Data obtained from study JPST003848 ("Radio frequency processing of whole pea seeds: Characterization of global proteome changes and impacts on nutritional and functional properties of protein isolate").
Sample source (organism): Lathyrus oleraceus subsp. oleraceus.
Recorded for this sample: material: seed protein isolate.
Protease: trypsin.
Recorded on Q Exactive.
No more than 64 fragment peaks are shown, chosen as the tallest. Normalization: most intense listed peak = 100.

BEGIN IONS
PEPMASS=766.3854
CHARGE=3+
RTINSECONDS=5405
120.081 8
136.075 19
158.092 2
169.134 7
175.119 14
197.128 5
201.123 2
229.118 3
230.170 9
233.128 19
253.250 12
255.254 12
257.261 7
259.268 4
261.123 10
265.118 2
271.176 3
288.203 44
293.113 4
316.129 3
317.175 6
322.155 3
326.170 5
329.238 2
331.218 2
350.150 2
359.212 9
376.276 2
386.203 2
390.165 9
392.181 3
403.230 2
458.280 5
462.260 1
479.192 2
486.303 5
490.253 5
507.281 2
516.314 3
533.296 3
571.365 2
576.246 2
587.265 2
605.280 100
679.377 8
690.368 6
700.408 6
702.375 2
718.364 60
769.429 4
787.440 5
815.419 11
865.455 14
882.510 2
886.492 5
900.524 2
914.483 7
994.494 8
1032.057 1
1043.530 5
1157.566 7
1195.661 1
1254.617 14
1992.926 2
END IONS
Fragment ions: 136.075 -> imm(Y), 158.092 -> y1-NH3, 169.134 -> internal PV-CO, 175.119 -> y1, 197.128 -> internal PV, 201.123 -> internal DL-CO, 229.118 -> internal DL, 230.170 -> cleaved tag, 233.128 -> internal PY-CO, 261.123 -> internal PY, 265.118 -> internal YE-CO, 271.176 -> y2-NH3, 288.203 -> y2, 293.113 -> internal YE, 316.129 -> internal EW, 322.155 -> internal WY-CO, 326.170 -> internal DLP, 331.218 -> a1, 350.150 -> internal WY, 359.212 -> b1, 386.203 -> y3-NH3, 390.165 -> internal EPY, 392.181 -> internal YLD, 403.230 -> y3, 462.260 -> a2, 479.192 -> internal YEW, 490.253 -> b2, 516.314 -> y4, 576.246 -> internal PYEW, 587.265 -> b3-H2O, 605.280 -> b3, 679.377 -> y5, 690.368 -> a4, 718.364 -> b4, 815.419 -> b5, 865.455 -> y6, 886.492 -> a6, 914.483 -> b6, 994.494 -> y7, 1043.530 -> b7, 1157.566 -> y8, 1254.617 -> y9
Peptide call: (+229.16)-EMDLPVEPYEWYLDLR
Conf.: 99%
Modified residues: a TMT 6/10/11-plex tag on the N-terminus
Molecular formula: C104[13C]4H158N21[15N]O31S
Explained intensity: 82%
Bonds covered: 15 of 15
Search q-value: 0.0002
Protein's organism: Pisum sativum
Precursor neutral mass: 2296.134 Da
Stretches of unproven order: none